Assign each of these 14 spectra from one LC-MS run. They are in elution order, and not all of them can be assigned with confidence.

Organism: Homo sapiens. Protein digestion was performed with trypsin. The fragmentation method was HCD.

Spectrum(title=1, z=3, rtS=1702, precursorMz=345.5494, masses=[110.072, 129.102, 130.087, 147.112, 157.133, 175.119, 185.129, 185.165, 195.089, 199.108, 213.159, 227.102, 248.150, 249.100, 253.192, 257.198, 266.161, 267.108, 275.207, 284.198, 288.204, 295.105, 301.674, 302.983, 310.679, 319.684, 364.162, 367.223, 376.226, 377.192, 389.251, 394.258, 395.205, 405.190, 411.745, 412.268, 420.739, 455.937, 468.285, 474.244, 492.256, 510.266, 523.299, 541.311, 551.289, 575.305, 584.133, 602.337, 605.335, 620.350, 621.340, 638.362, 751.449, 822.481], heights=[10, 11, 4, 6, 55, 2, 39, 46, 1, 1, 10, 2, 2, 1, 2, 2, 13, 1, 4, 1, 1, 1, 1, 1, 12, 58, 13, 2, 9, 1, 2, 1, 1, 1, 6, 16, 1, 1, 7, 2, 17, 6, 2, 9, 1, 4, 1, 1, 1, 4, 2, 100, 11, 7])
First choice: VLALPEHKK
How sure: near certain
Calculated mass: 1033.6284 Da
Assignments:
mz,ion
147.112,y1
275.207,y2
412.268,y3
541.311,y4
638.362,y5
319.684,y5^2
751.449,y6
376.226,y6^2
822.481,y7
411.745,y7^2
468.285,y8^2
213.159,b2
284.198,b3
129.102,y1-H2O
130.087,y1-NH3
257.198,y2-H2O
394.258,y3-H2O
523.299,y4-H2O
620.350,y5-H2O
621.340,y5-NH3
310.679,y5-H2O^2
367.223,y6-H2O^2
185.165,a2
157.133,internal LA-CO
185.129,internal LA
199.108,internal PE-CO
227.102,internal PE
249.100,internal EH-H2O
266.161,internal HK
267.108,internal EH
364.162,internal PEH
377.192,internal EHK-H2O
395.205,internal EHK
492.256,internal PEHK
110.072,immonium H

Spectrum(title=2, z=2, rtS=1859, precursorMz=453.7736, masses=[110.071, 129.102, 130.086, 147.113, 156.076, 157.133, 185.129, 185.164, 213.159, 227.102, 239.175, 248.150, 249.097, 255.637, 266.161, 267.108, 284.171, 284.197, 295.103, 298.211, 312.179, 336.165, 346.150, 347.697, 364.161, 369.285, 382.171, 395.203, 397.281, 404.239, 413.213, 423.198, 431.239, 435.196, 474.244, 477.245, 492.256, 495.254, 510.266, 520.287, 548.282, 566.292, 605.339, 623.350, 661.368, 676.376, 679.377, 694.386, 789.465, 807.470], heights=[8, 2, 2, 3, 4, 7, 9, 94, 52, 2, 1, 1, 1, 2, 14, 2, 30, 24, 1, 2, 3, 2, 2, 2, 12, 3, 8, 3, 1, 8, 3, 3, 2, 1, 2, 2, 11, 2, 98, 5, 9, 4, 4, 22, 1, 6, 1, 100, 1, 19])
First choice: VLALPEHK
How sure: near certain
Calculated mass: 905.5335 Da
Assignments:
mz,ion
147.113,y1
284.171,y2
413.213,y3
510.266,y4
255.637,y4^2
623.350,y5
312.179,y5^2
694.386,y6
347.697,y6^2
807.470,y7
404.239,y7^2
213.159,b2
284.197,b3
397.281,b4
129.102,y1-H2O
130.086,y1-NH3
266.161,y2-H2O
395.203,y3-H2O
492.256,y4-H2O
605.339,y5-H2O
676.376,y6-H2O
789.465,y7-H2O
185.164,a2
369.285,a4
157.133,internal LA-CO
185.129,internal LA
227.102,internal PE
249.097,internal EH-H2O
267.108,internal EH
298.211,internal LAL
346.150,internal PEH-H2O
364.161,internal PEH
477.245,internal LPEH
110.071,immonium H

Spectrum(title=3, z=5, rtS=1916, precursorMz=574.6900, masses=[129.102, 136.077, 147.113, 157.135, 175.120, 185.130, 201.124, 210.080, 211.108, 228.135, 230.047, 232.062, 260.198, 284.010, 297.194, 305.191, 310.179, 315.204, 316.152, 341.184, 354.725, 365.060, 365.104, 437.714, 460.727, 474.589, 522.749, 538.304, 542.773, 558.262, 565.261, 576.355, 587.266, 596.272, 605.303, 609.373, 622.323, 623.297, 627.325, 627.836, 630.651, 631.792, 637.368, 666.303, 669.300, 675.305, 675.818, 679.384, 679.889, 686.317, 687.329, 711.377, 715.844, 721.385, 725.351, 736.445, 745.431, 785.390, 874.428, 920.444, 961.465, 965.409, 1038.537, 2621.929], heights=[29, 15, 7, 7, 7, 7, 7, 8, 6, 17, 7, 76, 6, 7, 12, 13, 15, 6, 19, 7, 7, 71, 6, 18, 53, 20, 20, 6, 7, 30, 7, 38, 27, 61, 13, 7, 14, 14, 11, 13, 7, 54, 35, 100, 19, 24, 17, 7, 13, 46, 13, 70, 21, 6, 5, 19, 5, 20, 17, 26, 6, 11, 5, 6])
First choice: DAHATHLQSTEASVPAKSGPVVQTM(+15.99)YK
How sure: near certain
Calculated mass: 2868.4076 Da
Assignments:
mz,ion
147.113,y1
310.179,y2
558.262,y4
686.317,y5
785.390,y6
1038.537,y9
627.325,y11^2
711.377,y13^2
474.589,y13^3
874.428,b8
437.714,b8^2
961.465,b9
596.272,b11^2
631.792,b12^2
675.305,b13^2
129.102,y1-H2O
622.323,y5-CH4SO
669.300,y5-NH3
679.384,y13-CH4SO^2
522.749,b10-H2O^2
587.266,b11-H2O^2
666.303,b13-H2O^2
715.844,b14-H2O^2
228.135,internal VQ
297.194,internal PAK
341.184,internal SGPV
538.304,internal PAKSGP
136.077,immonium Y

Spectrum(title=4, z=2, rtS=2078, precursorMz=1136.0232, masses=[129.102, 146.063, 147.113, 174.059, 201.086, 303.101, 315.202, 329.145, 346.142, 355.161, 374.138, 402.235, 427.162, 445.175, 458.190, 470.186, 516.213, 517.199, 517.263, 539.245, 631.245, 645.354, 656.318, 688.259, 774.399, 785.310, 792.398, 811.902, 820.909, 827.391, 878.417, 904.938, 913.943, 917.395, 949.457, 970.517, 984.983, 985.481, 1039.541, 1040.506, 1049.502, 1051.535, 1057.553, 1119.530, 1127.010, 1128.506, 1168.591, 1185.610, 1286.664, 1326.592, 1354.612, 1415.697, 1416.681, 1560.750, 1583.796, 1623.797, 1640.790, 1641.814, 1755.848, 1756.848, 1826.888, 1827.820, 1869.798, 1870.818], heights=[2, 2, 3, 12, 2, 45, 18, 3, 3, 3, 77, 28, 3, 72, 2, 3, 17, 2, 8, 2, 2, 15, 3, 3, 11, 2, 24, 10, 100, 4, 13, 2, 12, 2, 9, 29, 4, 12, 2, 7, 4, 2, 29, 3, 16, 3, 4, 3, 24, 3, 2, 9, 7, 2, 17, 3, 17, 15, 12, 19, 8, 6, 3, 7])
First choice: (+42.01)-MEAAADGPAETQSPVEKDSPAK
How sure: near certain
Calculated mass: 2270.0373 Da
Assignments:
mz,ion
147.113,y1
315.202,y3
402.235,y4
517.263,y5
645.354,y6
774.399,y7
970.517,y9
1057.553,y10
1185.610,y11
1286.664,y12
1415.697,y13
1583.796,y15
792.398,y15^2
1640.790,y16
820.909,y16^2
1755.848,y17
878.417,y17^2
1826.888,y18
913.943,y18^2
949.457,y19^2
984.983,y20^2
1049.502,y21^2
174.059,b1
303.101,b2
374.138,b3
445.175,b4
516.213,b5
631.245,b6
688.259,b7
785.310,b8
1869.798,b18
129.102,y1-H2O
1039.541,y10-H2O
1168.591,y11-NH3
1623.797,y16-NH3
811.902,y16-H2O^2
904.938,y18-H2O^2
427.162,b4-H2O
146.063,a1
346.142,a3
1127.010,parent-H2O^2
201.086,internal EA
329.145,internal AAAD
355.161,internal GPAE
1756.848,y17 isotope

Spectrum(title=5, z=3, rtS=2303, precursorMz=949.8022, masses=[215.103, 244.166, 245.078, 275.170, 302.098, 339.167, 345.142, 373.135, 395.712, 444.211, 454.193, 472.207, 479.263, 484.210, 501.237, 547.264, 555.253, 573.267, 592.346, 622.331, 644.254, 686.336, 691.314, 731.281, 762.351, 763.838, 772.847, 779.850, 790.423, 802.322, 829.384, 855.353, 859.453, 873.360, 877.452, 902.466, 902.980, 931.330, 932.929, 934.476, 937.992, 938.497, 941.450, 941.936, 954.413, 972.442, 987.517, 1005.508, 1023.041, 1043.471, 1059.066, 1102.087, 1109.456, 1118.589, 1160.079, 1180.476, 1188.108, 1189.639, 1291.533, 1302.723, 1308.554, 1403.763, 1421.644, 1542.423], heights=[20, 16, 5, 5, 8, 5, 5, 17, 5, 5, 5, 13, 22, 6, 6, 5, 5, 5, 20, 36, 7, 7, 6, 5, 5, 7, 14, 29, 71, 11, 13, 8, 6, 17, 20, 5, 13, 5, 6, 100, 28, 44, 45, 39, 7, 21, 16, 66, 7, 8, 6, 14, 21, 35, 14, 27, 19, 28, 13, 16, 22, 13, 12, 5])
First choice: VDEGAGDSAAVASGGAQTLALAGSPAPSGHPK picked at isotope +1
How sure: very likely
Calculated mass: 2845.3842 Da
Assignments:
mz,ion
244.166,y2
622.331,y6
790.423,y8
395.712,y8^2
877.452,y9
934.476,y10
1005.508,y11
1118.589,y12
1189.639,y13
1302.723,y14
1403.763,y15
902.466,y20^2
937.992,y21^2
987.517,y22^2
1023.041,y23^2
1102.087,y25^2
1188.108,y27^2
215.103,b2
472.207,b5
644.254,b7
731.281,b8
802.322,b9
873.360,b10
972.442,b11
1043.471,b12
859.453,y9-H2O
454.193,b5-H2O
855.353,b10-H2O
954.413,b11-H2O
444.211,a5
245.078,internal DE
302.098,internal DEG
345.142,internal DSAA
373.135,internal DEGA
547.264,internal PAPSGH
938.497,y21^2 isotope

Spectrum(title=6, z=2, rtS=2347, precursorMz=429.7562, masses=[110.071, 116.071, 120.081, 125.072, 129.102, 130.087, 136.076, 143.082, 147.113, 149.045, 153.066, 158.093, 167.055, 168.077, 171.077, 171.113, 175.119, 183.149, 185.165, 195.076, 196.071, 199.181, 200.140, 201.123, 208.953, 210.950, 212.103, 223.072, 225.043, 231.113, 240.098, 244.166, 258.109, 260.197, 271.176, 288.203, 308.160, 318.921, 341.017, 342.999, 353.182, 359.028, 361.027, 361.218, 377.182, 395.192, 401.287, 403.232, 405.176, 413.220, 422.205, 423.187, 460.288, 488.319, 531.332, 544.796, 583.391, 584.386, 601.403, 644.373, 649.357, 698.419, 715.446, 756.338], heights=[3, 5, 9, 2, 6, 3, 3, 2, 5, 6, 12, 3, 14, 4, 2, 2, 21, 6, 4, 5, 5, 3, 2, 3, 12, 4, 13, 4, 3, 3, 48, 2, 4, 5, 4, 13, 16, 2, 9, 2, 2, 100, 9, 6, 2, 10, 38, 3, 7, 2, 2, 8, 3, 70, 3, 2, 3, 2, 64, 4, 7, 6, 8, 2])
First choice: (+42.01)-TNLSLLR
How sure: near certain
Calculated mass: 857.4971 Da
Assignments:
mz,ion
175.119,y1
288.203,y2
401.287,y3
488.319,y4
601.403,y5
715.446,y6
258.109,b2
158.093,y1-NH3
271.176,y2-NH3
583.391,y5-H2O
698.419,y6-NH3
240.098,b2-H2O
353.182,b3-H2O
116.071,a1
201.123,internal LS

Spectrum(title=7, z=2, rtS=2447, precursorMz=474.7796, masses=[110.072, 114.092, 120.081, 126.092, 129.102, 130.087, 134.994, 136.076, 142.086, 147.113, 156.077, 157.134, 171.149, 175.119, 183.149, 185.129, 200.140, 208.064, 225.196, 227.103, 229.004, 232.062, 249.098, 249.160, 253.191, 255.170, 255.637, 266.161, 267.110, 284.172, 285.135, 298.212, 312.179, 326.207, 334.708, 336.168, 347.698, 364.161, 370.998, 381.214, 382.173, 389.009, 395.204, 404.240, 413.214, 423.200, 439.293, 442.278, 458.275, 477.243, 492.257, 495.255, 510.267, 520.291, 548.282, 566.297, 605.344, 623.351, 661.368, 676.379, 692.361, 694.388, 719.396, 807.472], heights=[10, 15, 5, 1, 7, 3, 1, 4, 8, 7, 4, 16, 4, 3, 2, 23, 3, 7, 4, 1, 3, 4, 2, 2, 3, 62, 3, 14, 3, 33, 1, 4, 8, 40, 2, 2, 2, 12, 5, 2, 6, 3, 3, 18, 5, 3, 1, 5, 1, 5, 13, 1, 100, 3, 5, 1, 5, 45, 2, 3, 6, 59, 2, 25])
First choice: (+42.01)-VLALPEHK
How sure: near certain
Calculated mass: 947.5440 Da
Assignments:
mz,ion
147.113,y1
284.172,y2
413.214,y3
510.267,y4
255.637,y4^2
623.351,y5
312.179,y5^2
694.388,y6
347.698,y6^2
807.472,y7
404.240,y7^2
142.086,b1
255.170,b2
326.207,b3
439.293,b4
129.102,y1-H2O
130.087,y1-NH3
266.161,y2-H2O
395.204,y3-H2O
492.257,y4-H2O
605.344,y5-H2O
676.379,y6-H2O
114.092,a1
298.212,a3
157.134,internal LA-CO
185.129,internal LA
227.103,internal PE
249.098,internal EH-H2O
267.110,internal EH
364.161,internal PEH
477.243,internal LPEH
110.072,immonium H

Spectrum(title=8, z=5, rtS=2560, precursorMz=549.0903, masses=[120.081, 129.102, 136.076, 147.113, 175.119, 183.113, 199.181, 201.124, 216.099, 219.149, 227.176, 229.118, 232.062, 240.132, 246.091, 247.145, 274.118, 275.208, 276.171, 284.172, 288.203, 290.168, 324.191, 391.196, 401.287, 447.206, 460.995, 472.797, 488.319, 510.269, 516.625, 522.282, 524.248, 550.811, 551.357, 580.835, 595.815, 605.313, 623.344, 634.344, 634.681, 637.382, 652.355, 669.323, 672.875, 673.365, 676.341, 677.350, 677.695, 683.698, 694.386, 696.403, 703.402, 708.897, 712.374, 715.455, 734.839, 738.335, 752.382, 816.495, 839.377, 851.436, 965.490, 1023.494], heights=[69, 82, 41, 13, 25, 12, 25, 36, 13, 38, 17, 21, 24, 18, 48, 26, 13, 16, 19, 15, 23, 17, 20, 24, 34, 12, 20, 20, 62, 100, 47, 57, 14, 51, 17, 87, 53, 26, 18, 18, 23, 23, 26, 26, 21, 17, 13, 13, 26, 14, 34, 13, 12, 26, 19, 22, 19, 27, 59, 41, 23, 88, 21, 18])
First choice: FKAYPSEEEKQMLSEKTNLSLLR
How sure: near certain
Calculated mass: 2740.4106 Da
Assignments:
mz,ion
175.119,y1
288.203,y2
401.287,y3
488.319,y4
715.455,y6
816.495,y7
472.797,y8^2
580.835,y10^2
637.382,y11^2
712.374,y18^3
276.171,b2
510.269,b4
669.323,b11^2
734.839,b12^2
694.386,y12-NH3^2
120.081,immonium F
136.076,immonium Y

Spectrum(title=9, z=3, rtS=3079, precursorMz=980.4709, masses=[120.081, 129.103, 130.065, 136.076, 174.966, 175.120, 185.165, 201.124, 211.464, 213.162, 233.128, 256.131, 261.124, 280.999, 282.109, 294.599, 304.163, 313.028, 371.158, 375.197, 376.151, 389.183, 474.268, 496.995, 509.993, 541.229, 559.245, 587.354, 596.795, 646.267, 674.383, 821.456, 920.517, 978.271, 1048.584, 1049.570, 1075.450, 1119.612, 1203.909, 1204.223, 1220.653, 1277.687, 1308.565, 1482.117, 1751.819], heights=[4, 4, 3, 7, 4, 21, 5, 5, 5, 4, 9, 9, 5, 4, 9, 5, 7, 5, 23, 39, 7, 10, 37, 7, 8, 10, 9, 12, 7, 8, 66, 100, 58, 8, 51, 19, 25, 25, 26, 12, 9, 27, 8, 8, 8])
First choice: DSPASTSSDNLGSLQNSGTAQVFSLVAER picked at isotope +1
How sure: likely
Could also be: DSPASTSSDNLGSLQ(+0.98)NSGTAQVFSLVAER, long shot; DSPASTSSDNLGSLQN(+0.98)SGTAQVFSLVAER, long shot
Assignments for the leading candidate:
mz,ion
175.120,y1
304.163,y2
375.197,y3
474.268,y4
587.354,y5
674.383,y6
821.456,y7
920.517,y8
1048.584,y9
1119.612,y10
1220.653,y11
1277.687,y12
371.158,b4
559.245,b6
646.267,b7
1075.450,b11
282.109,b3-H2O
541.229,b6-H2O
185.165,internal LV-CO
201.124,internal SL
213.162,internal LV
256.131,internal SPA
120.081,immonium F

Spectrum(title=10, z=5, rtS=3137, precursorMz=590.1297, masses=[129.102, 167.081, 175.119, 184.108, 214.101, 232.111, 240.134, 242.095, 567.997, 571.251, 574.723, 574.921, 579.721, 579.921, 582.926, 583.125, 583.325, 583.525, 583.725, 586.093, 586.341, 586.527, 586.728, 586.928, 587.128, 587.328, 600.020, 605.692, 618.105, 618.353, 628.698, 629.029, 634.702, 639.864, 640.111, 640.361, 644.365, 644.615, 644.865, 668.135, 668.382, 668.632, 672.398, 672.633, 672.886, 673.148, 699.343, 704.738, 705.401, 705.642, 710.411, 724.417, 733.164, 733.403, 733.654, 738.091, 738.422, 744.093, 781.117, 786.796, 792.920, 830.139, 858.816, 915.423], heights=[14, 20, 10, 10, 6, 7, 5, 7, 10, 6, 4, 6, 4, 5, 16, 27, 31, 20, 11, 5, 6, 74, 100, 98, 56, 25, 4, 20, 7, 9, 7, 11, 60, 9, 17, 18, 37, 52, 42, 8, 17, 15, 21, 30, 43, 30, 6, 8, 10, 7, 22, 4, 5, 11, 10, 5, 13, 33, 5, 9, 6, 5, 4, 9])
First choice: QMLSEKTNLSLLRISNWFINARRR
How sure: very likely
Calculated mass: 2945.6134 Da
Assignments:
mz,ion
175.119,y1
672.398,y5
567.997,y13^3
605.692,y14^3
634.702,y15^3
710.411,y17^3
744.093,y18^3
786.796,y19^3
858.816,y21^3
242.095,b2-H2O
571.251,b5-H2O
699.343,b6-H2O
915.423,b8-NH3
232.111,a2
586.527,parent-H2O^5
586.728,parent-NH3^5
586.928,parent-NH3^5 isotope
587.128,parent-NH3^5 2nd isotope
587.328,parent-NH3^5 3rd isotope

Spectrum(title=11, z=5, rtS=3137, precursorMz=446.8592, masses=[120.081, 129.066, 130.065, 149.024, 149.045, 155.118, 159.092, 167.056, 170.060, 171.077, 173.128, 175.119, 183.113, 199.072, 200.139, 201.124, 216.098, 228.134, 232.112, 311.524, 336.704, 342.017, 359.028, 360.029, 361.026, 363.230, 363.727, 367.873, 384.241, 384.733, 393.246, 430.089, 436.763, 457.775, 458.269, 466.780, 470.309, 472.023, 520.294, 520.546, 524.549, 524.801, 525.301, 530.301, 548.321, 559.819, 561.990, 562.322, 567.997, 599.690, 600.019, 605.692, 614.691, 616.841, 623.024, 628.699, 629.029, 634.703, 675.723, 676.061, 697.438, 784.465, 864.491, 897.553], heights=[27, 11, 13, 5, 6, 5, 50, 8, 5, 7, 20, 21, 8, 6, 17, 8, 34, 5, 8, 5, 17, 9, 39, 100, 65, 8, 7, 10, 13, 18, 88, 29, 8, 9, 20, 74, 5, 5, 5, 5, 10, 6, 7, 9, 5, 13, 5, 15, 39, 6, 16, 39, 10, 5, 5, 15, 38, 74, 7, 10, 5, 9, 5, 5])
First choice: TNLSLLRISNWFINARRR
How sure: near certain
Calculated mass: 2229.2607 Da
Assignments:
mz,ion
175.119,y1
336.704,y5^2
393.246,y6^2
466.780,y7^2
311.524,y7^3
559.819,y8^2
616.841,y9^2
530.301,y12^3
567.997,y13^3
605.692,y14^3
634.703,y15^3
216.098,b2
384.733,y6-NH3^2
458.269,y7-NH3^2
199.072,b2-NH3
173.128,internal LS-CO
183.113,internal LS-H2O
200.139,internal NL-CO
201.124,internal LS
228.134,internal NL
470.309,internal SLLR
120.081,immonium F
159.092,immonium W

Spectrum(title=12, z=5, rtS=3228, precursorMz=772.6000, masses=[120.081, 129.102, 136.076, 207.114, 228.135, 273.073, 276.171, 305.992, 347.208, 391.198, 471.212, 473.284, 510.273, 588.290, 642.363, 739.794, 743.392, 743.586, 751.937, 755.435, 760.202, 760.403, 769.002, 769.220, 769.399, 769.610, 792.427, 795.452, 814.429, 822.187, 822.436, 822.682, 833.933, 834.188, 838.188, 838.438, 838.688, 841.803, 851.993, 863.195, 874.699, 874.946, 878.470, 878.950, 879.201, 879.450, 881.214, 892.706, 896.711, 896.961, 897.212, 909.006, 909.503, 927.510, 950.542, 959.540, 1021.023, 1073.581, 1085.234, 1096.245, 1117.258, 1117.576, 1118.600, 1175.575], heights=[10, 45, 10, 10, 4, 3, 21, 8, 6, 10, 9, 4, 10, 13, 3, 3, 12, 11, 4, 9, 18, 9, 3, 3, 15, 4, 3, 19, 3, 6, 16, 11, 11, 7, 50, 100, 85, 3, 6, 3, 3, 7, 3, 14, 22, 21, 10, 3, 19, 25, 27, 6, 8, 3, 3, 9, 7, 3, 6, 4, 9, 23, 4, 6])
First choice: FKAYPSEEEKQM(+15.99)LSEKTNLSLLRISNWFINAR
How sure: very likely
Calculated mass: 3857.9774 Da
Assignments:
mz,ion
473.284,y4
751.937,y12^2
795.452,y13^2
851.993,y14^2
959.540,y16^2
1117.258,y28^3
276.171,b2
347.208,b3
510.273,b4
950.542,y16-H2O^2
769.002,parent-H2O^5
120.081,immonium F
136.076,immonium Y

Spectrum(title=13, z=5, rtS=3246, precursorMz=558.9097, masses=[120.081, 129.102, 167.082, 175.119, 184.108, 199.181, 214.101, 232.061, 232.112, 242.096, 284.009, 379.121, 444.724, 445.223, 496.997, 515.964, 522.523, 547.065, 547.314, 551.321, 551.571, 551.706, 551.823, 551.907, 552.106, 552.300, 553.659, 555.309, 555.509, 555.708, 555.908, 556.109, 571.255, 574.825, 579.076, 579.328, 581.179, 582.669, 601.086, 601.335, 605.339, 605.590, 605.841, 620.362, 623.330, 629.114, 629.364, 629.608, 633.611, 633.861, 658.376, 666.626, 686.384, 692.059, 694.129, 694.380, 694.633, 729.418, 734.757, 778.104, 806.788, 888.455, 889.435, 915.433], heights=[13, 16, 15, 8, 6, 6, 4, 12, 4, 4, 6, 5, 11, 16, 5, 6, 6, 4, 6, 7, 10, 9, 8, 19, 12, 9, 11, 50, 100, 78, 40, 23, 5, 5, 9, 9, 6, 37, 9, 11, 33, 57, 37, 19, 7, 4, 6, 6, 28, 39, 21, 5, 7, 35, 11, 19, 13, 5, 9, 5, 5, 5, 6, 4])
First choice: QMLSEKTNLSLLRISNWFINARR
How sure: very likely
Calculated mass: 2789.5123 Da
Assignments:
mz,ion
175.119,y1
515.964,y12^3
553.659,y13^3
582.669,y14^3
620.362,y15^3
658.376,y16^3
692.059,y17^3
734.757,y18^3
806.788,y20^3
623.330,b11^2
242.096,b2-H2O
571.255,b5-H2O
915.433,b8-NH3
232.112,a2
555.309,parent-H2O^5
555.509,parent-NH3^5
120.081,immonium F
555.708,parent-NH3^5 isotope
555.908,parent-NH3^5 2nd isotope
556.109,parent-NH3^5 3rd isotope

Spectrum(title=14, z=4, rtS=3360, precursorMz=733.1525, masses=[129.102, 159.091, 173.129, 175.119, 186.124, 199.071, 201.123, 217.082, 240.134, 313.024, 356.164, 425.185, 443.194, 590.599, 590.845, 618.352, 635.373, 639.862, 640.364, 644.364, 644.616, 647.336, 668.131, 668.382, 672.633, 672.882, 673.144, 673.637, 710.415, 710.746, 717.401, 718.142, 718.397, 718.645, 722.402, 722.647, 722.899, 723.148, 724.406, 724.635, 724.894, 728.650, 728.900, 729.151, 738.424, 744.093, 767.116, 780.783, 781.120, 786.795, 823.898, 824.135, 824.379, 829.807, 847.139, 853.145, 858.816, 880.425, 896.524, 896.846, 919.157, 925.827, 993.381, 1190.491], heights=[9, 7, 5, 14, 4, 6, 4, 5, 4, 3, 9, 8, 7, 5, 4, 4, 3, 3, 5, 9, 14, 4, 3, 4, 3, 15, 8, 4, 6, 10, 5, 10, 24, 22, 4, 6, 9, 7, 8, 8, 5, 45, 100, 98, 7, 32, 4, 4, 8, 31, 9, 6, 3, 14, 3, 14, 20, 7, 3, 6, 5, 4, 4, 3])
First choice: (-17.03)-QMLSEKTNLSLLRISNWFINARRR
How sure: very likely
Calculated mass: 2928.5868 Da
Assignments:
mz,ion
175.119,y1
710.415,y17^3
744.093,y18^3
786.795,y19^3
829.807,y20^3
858.816,y21^3
644.364,y21^4
896.524,y22^3
672.633,y22^4
356.164,b3
443.194,b4
919.157,b23^3
425.185,b4-H2O
728.650,parent-H2O^4
728.900,parent-NH3^4
173.129,internal LS-CO
199.071,internal SE-H2O
201.123,internal LS
217.082,internal SE
159.091,immonium W
644.616,y21^4 isotope
710.746,y17^3 isotope
729.151,parent-NH3^4 isotope